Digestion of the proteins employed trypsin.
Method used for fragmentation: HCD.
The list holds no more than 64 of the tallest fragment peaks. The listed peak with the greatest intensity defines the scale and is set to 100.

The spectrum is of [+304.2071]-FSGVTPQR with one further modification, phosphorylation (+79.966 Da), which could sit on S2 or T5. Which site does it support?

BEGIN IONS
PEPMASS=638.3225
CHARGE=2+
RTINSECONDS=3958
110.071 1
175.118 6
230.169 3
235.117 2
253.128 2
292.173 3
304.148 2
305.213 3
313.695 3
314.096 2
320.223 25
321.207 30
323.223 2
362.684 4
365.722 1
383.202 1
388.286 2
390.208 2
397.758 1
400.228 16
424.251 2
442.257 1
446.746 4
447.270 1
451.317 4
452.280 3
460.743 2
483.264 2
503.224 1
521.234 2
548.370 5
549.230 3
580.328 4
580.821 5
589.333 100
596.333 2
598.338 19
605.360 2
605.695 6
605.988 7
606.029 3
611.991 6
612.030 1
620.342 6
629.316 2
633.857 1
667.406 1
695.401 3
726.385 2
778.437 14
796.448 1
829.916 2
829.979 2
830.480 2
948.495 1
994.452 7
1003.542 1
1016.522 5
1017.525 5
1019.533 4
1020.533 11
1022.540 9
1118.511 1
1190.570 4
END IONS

Putting the modification on T5 matches b3 at 596.333 and b4 at 695.401; putting it on S2 does not. The answer is T5, corresponding to [+304.2071]-FSGVT[+79.9663]PQR.

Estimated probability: 0.99
Fragment assignments:
- 175.118: y1
- 400.228: y3
- 452.280: b1
- 596.333: b3
- 695.401: b4
- 383.202: y3-NH3
- 483.264: y4-H3PO4
- 726.385: y7-H3PO4
- 778.437: b5-H3PO4
- 1003.542: b7-H3PO4
- 667.406: a4
- 589.333: prec-H3PO4++
- 629.316: prec-H2O++
- 305.213: intact tag